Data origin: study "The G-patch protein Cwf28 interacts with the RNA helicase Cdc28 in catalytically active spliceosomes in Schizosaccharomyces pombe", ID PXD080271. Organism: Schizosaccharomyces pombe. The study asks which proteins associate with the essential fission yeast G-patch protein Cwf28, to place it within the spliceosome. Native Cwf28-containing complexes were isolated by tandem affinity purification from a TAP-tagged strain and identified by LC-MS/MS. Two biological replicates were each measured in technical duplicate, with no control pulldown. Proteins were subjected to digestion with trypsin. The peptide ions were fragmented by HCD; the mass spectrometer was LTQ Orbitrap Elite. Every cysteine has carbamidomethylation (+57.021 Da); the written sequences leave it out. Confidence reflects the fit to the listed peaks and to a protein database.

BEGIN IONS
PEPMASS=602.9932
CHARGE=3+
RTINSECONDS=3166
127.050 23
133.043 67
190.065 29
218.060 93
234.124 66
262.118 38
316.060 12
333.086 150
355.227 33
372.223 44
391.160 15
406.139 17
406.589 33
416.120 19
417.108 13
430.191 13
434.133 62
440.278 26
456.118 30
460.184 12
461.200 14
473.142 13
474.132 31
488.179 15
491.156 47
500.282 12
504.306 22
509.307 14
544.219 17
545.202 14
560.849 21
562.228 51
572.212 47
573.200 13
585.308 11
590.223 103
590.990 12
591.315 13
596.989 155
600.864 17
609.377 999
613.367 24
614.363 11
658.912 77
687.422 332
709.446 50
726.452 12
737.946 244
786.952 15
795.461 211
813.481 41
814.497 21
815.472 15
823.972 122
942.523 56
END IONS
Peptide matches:
1. CGDTGVPLQGIPALRPR (high)
Modified residues: only the fixed ones
Formula: C77H131N25O23S
Calculated mass: 1805.9570 Da
Mass error: +0.4 ppm
Matched intensity: 83%
Bond coverage: 10 of 16
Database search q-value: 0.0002
Neutral mass: 1805.958 Da
Order not shown by the fragments: G10-I11, P12-R17
Peaks accounted for: a1 = 133.043; a2 = 190.065; b2 = 218.060; b3 = 333.086; y6++ = 355.227; a4 = 406.139; b4-H2O = 416.120; b4 = 434.133; y8++ = 440.278; b5-H2O = 473.142; b5 = 491.156; y9++ = 504.306; PLQGI internal = 509.307; y10++ = 560.849; a6 = 562.228; b6-H2O = 572.212; b6 = 590.223; precursor-H2O+++ = 596.989; y11-NH3++ = 600.864; y11++ = 609.377; y12++ = 658.912; y13++ = 687.422; y6 = 709.446; y14++ = 737.946; y15-NH3++ = 786.952; y15++ = 795.461; y16++ = 823.972